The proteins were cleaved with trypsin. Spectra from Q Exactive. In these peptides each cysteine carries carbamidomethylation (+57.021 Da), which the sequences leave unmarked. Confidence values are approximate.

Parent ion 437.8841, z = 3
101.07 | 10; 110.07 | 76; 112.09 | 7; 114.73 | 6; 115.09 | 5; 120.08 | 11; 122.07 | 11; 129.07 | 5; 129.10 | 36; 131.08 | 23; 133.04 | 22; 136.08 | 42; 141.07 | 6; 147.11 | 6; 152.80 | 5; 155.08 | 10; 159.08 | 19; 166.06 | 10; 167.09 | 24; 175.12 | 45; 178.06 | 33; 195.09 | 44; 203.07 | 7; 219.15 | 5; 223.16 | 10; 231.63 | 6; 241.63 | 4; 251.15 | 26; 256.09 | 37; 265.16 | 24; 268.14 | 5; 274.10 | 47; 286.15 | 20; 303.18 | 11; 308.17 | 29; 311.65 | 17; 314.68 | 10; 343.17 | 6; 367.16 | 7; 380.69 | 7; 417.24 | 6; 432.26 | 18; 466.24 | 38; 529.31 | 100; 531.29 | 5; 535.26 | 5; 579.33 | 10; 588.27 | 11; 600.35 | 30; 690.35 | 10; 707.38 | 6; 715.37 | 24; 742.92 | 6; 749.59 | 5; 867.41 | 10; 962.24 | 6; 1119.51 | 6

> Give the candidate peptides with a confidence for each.
GHLHCQLYQR
Est. probability: 0.99
Next best: none found

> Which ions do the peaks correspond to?
101.07 is imm. Q; 110.07 is imm. H; 112.09 is imm. R-NH3; 133.04 is imm. C(cam); 136.08 is imm. Y; 167.09 is a2; 175.12 is y1; 195.09 is b2; 286.15 is y2-NH3; 303.18 is y2; 308.17 is b3; 367.16 is b6++; 466.24 is y3; 579.33 is y4; 690.35 is y5-NH3; 707.38 is y5; 867.41 is y6; 1119.51 is b9-H2O

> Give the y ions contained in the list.
y1, y2, y3, y4, y5 and y6.

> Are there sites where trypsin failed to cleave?
Zero.